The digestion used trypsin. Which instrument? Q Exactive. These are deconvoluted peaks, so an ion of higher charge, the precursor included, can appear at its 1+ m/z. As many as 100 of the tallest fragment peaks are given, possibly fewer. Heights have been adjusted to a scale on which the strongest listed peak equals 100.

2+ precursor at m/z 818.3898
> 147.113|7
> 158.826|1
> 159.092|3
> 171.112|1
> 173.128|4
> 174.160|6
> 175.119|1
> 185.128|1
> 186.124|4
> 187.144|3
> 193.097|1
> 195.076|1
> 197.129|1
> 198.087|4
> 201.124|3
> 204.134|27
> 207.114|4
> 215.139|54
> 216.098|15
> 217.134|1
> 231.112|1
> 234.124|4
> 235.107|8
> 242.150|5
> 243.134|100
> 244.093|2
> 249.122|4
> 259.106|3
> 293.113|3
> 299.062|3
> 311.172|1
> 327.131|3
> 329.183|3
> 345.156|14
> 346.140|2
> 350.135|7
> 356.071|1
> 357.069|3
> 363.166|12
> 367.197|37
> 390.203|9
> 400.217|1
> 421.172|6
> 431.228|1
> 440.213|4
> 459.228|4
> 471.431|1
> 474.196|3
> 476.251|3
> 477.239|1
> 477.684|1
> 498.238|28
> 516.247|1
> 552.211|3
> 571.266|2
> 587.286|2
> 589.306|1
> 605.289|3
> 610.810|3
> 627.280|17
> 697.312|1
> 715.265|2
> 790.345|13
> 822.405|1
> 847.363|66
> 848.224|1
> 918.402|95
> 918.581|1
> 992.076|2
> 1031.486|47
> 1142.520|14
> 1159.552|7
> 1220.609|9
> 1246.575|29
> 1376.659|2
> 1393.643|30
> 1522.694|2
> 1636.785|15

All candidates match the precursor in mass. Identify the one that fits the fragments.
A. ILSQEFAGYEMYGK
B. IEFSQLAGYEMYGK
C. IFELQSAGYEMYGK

Result: B, IEFSQLAGYEMYGK.

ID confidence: 99%
What each peak is: {"y1": 147.113, "LA internal": 185.128, "y2-H2O": 186.124, "SQ-H2O internal": 198.087, "y2": 204.134, "FS-CO internal": 207.114, "a2": 215.139, "SQ internal": 216.098, "FS internal": 235.107, "QL internal": 242.150, "b2": 243.134, "YE internal": 293.113, "SQL-H2O internal": 311.172, "SQL internal": 329.183, "FSQ-H2O internal": 345.156, "GYE internal": 350.135, "FSQ internal": 363.166, "y3": 367.197, "b3": 390.203, "SQLA internal": 400.217, "AGYE internal": 421.172, "b4-H2O": 459.228, "FSQL internal": 476.251, "b4": 477.239, "y4": 498.238, "y9++": 516.247, "y10-H2O++": 571.266, "b5-H2O": 587.286, "b5": 605.289, "y5": 627.280, "y6": 790.345, "y7": 847.363, "y8": 918.402, "y9": 1031.486, "y10-NH3": 1142.520, "y10": 1159.552, "y11": 1246.575, "y12": 1393.643, "y13": 1522.694}